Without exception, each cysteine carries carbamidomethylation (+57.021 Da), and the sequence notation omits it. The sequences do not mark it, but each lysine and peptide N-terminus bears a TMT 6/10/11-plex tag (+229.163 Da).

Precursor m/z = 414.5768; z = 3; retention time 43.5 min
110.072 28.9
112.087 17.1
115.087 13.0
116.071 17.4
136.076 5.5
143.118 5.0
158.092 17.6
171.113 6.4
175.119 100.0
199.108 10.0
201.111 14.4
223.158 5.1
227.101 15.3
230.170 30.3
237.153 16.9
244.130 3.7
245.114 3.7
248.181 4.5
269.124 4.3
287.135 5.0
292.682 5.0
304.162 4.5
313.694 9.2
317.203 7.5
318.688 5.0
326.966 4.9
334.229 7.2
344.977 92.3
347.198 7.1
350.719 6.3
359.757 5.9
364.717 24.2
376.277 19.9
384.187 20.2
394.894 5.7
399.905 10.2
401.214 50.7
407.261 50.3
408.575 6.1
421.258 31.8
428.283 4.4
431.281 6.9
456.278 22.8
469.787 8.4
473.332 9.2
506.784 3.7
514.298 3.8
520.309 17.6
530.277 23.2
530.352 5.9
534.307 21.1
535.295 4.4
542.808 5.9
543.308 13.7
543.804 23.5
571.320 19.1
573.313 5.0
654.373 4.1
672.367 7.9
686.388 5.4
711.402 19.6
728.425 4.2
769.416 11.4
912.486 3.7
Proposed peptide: SRPTGIPER
Est. probability: 99%
Calculated monoisotopic mass: 1240.7091 Da; Mass error: -0.4 ppm; Backbone bonds with an ion: 8 of 8; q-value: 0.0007; Stretches of unproven order: none
Peak identities:
175.119  y1
401.214  y3
421.258  b6(2+)
230.170  whole tag
364.717  b5(2+)
456.278  b2-NH3
534.307  b8(2+)
384.187  y3-NH3
711.402  b5-NH3
571.320  y5
158.092  y1-NH3
112.087  Imm-R-NH3
237.153  b2(2+)
227.101  PE internal
201.111  y3(2+)
769.416  y7
199.108  PT internal
469.787  b7(2+)
672.367  y6
317.203  b1
171.113  GI internal
408.575  precursor-H2O(3+)
287.135  y2-NH3
143.118  GI-CO internal
304.162  y2
728.425  b5
654.373  b4-NH3
514.298  y4

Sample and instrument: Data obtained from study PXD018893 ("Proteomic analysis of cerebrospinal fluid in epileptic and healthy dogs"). Sample: Canis lupus familiaris. Conditions of this sample: material: cerebrospinal fluid. The protease used was trypsin. Instrument: Q Exactive Plus.